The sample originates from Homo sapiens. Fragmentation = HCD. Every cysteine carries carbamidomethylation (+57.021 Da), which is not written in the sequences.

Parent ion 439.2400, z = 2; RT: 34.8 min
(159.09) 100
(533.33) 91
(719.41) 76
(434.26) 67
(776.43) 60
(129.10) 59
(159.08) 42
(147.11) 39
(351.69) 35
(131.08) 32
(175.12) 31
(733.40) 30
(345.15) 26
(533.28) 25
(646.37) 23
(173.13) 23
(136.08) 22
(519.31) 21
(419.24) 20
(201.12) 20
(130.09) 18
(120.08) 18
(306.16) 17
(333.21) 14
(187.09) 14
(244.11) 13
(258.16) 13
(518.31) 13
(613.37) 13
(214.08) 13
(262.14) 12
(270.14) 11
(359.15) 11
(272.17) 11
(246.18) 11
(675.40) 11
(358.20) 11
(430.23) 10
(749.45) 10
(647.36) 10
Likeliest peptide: TGWVTSVK
How sure: 0.99
Chemical formula: C40H64N10O12 | Precursor mass error: -5.8 ppm | Share of listed intensity explained: 68% | Bond coverage: 7 of 7 | Source protein: Ribosome biogenesis protein WDR12 (WDR12, Q9GZL7) | Position in protein: 342-349
Matched peaks: y1 = 147.11, y2 = 246.18, y3 = 333.21, y4 = 434.26, y5 = 533.33, y6 = 719.41, y7 = 776.43, b2 = 159.08, b3 = 345.15, y1-H2O = 129.10, y1-NH3 = 130.09, y5-H2O(2+) = 258.16, y6-NH3(2+) = 351.69, a2 = 131.08, precursor-H2O(2+) = 430.23, int(VT-CO) = 173.13, int(VT) = 201.12, int(GW) = 244.11, imm. W = 159.09